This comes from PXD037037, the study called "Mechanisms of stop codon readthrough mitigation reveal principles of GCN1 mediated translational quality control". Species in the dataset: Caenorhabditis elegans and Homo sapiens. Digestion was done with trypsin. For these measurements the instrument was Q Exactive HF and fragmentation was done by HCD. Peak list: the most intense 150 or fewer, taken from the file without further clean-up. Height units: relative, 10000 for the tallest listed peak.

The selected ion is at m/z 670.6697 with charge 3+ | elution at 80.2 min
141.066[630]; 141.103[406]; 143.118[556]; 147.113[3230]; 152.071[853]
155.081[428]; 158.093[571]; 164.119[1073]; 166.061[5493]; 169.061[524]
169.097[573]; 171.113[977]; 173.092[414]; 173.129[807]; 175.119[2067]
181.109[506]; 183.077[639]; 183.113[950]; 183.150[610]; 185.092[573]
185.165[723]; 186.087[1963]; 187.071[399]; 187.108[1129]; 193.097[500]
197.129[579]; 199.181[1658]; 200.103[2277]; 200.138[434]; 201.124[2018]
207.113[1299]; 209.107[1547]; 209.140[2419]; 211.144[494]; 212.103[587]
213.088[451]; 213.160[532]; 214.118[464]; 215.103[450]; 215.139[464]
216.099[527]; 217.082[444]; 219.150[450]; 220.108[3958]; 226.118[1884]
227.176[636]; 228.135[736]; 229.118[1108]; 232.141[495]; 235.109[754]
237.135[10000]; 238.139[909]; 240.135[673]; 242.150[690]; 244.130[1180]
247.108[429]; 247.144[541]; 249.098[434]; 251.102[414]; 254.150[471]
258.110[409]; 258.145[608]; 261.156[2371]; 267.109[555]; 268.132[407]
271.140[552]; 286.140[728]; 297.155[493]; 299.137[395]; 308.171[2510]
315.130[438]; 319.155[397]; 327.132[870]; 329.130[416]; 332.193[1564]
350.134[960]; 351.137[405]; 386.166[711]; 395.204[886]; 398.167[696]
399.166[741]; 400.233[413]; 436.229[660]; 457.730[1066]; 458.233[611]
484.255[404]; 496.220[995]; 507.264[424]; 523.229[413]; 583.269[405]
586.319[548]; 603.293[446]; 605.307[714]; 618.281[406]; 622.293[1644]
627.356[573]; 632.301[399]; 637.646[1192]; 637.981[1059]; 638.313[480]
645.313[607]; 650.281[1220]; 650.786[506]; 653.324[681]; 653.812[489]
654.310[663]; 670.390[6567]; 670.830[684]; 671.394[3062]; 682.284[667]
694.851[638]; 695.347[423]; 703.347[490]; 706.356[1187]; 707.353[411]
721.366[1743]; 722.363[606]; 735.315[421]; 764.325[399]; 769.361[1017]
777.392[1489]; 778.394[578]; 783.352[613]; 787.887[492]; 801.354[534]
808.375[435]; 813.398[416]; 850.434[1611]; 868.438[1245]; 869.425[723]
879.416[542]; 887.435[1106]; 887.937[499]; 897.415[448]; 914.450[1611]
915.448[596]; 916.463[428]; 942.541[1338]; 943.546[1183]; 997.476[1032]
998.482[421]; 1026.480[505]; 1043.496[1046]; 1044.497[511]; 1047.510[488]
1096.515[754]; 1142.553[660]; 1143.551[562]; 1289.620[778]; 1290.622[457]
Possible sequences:
* VHAQADVFVEHATC(+57.02)IANK (0.99)
PTMs: carbamidomethylation on C14
Calculated mass: 2008.9789 Da
Matched intensity: 37%
Bond coverage: 16 of 17
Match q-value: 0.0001
Organism: Caenorhabditis elegans
Observed mass: 2008.987 Da
Stretches of unproven order: C14-I15
Marked peaks: 147.113 is y1, 209.140 is a2, 237.135 is b2, 238.139 is b2 M+1, 244.130 is y2-NH3, 261.156 is y2, 271.140 is int(AQA), 286.140 is int(ADV), 308.171 is b3, 315.130 is int(QAD), 332.193 is y3, 386.166 is int(AQAD), 436.229 is b4, 457.730 is y8++, 458.233 is y8++ M+1, 484.255 is b9++, 507.264 is b5, 605.307 is y5, 622.293 is b6, 637.646 is y17+++, 637.981 is y17+++ M+1, 638.313 is y17+++ M+2, 645.313 is y11++, 694.851 is y12++, 695.347 is y12++ M+1, 703.347 is b13++, 706.356 is y6, 707.353 is y6 M+1, 721.366 is b7, 722.363 is b7 M+1, 777.392 is y7, 778.394 is y7 M+1, 787.887 is y14++, 868.438 is b8, 887.435 is y16++, 887.937 is y16++ M+1, 897.415 is y8-NH3, 914.450 is y8, 915.448 is y8 M+1, 1043.496 is y9, 1044.497 is y9 M+1, 1142.553 is y10, 1143.551 is y10 M+1, 1289.620 is y11, 1290.622 is y11 M+1